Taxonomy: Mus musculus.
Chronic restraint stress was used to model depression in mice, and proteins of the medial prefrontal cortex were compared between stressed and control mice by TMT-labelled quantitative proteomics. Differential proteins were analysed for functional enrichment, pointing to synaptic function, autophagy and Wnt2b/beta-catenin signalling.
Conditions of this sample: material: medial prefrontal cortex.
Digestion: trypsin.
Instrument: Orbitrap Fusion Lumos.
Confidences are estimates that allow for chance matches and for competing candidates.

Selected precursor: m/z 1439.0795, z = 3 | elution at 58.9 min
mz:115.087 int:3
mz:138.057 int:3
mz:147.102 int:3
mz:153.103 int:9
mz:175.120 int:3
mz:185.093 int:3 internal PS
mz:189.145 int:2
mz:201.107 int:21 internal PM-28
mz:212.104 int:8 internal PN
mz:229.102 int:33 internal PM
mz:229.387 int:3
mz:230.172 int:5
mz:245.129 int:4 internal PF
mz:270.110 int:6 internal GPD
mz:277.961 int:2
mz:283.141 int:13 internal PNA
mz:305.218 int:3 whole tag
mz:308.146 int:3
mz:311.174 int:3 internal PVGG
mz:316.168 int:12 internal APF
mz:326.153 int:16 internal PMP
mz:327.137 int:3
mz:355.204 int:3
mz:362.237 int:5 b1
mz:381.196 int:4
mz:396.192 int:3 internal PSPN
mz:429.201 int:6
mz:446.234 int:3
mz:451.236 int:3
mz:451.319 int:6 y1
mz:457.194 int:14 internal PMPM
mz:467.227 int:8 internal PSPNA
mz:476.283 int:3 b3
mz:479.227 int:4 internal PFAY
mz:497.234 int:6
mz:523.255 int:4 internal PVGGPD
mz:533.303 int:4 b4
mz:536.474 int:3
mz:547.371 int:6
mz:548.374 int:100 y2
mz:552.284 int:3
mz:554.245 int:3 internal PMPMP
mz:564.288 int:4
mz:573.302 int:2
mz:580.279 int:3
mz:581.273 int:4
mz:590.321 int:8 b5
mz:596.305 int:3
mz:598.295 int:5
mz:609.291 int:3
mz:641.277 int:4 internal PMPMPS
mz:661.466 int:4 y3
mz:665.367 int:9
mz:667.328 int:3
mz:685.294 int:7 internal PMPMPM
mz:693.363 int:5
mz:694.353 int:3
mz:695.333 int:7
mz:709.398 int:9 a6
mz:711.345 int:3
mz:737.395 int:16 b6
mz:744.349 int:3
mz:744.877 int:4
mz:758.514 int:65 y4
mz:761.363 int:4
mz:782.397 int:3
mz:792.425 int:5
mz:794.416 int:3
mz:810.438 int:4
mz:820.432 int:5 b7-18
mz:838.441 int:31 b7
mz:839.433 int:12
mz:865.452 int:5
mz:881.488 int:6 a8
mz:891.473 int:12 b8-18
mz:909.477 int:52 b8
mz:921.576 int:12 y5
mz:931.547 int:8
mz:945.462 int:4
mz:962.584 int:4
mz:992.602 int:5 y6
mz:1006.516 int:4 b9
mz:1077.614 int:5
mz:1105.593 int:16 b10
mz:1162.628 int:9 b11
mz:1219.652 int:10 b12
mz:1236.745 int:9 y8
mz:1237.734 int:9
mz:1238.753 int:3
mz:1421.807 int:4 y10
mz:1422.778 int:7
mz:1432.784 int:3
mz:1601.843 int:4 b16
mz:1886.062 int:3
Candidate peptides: {"(+304.21)-GGGGGFTAPVGGPDGIVPMPMPMPMPSPNAPFAYPLPK(+304.21)": "99%"}
Modified residues: a TMTpro tag on the N-terminus and a TMTpro tag on K38; Elemental formula: C186[13C]14H306N42[15N]4O51S4; Explained intensity: 72%; Backbone bonds with an ion: 20 of 37; Protein match: IST1 homolog (Ist1, Q9CX00); Protein's organism: Mus musculus